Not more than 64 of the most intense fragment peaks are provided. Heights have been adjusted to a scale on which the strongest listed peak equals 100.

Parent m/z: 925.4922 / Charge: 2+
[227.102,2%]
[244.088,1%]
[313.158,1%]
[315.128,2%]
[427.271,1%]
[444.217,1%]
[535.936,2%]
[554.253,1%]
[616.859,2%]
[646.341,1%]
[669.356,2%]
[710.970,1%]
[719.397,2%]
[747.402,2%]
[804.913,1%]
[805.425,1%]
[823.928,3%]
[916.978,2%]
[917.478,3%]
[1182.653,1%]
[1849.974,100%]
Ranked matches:
#1 IQDGAAISGGKPGGPKPDGK - 60%
Precursor neutral mass: 1848.970 Da
Fragment ions:
  747.402 y17²⁺
  804.913 y18²⁺
  669.356 b7
  823.928 b18²⁺
  916.978 p-NH3²⁺
  1849.974 p

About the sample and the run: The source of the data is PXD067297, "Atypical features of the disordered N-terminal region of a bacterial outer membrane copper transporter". The sample was sourced from Caulobacter vibrioides NA1000. Sample details: strain: NA1000; medium: PYE. The protein sample was treated with trypsin for digestion. The experiment used timsTOF Pro as its mass spectrometer.